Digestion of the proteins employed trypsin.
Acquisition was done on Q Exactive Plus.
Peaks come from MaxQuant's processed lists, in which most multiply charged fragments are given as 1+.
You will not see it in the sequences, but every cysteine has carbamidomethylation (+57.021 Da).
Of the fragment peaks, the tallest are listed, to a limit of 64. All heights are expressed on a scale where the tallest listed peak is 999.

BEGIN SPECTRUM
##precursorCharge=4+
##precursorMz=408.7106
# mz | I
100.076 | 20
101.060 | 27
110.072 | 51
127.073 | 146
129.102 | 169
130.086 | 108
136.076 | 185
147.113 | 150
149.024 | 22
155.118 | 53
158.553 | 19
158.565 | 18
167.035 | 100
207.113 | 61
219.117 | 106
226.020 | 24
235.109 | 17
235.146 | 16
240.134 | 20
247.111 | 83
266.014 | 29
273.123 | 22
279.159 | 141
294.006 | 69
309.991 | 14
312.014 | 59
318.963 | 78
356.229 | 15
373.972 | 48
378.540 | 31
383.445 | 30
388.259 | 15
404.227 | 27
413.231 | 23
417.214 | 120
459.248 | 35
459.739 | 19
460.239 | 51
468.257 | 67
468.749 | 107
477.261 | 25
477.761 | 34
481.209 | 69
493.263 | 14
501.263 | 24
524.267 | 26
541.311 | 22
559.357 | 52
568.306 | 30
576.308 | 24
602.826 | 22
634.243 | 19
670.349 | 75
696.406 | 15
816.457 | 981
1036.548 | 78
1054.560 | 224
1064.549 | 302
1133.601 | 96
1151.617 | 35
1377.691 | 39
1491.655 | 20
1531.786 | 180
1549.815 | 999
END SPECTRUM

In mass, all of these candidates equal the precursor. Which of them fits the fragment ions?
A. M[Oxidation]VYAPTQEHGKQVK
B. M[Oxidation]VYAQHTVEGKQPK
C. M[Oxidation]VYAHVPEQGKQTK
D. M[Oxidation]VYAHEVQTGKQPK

M[Oxidation]VYAPTQEHGKQVK, listed as A.

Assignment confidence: confident, 99%
Marked peaks:
ion	m/z
y1	147.11
y5	559.36
y6	696.41
y7^2+	413.23
y8^2+	477.26
y9	1054.56
y10	1151.62
y10^2+	576.31
b2	247.11
b4	481.21
y1-H2O	129.10
y1-NH3	130.09
y3-H2O	356.23
y7-H2O^2+	404.23
y8-H2O^2+	468.26
y8-NH3^2+	468.75
y9-H2O	1036.55
y10-H2O	1133.60
y11-H2O^2+	602.83
b4-CH4SO	417.21
a2	219.12
immonium H	110.07
immonium Y	136.08